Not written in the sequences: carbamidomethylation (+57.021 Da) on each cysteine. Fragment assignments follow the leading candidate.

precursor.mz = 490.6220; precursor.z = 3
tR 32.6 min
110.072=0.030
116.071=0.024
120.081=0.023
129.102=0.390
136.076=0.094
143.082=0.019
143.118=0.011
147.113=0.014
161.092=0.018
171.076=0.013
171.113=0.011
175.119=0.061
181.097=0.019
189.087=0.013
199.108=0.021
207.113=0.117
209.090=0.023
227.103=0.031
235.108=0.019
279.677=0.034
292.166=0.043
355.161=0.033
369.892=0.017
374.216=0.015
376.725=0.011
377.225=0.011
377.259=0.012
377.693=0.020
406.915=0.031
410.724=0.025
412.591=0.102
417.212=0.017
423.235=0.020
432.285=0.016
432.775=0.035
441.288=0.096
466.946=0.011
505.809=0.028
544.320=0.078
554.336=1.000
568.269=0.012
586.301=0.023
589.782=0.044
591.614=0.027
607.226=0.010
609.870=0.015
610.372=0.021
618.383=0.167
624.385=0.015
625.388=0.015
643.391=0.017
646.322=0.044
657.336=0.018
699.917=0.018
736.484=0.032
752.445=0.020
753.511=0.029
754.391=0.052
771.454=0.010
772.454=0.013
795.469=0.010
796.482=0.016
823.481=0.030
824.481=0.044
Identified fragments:
imm Y 136.08
y1+ 175.12
int. PE-CO 199.11
a2+ 207.11
int. PE-H2O 209.09
int. PE 227.10
b2+ 235.11
int. YK 292.17
int. PEQ 355.16
y9+++ 369.89
y6++ 377.26
y10+++ 412.59
y7-NH3++ 432.78
y7++ 441.29
y11+++ 466.95
y8++ 505.81
y9++ 554.34
y10-NH3++ 609.87
y10-NH3++ 13C 610.37
y10++ 618.38
y11++ 699.92
y6-NH3+ 736.48
y6+ 753.51
Shortlist:
1. AYKPEQPLVRLR (99%)
Elemental formula: C67H112N20O17; Monoisotopic mass: 1468.8514 Da; Precursor mass error: -4.9 ppm; Share of listed intensity explained: 61%; Cleavages seen: 7 of 11; Observed mass: 1468.844 Da; Order not fixed by the main ion series: P7-L11

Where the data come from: Sample source (organism): Homo sapiens. Protein digestion was performed with trypsin. Precursor fragmentation: HCD.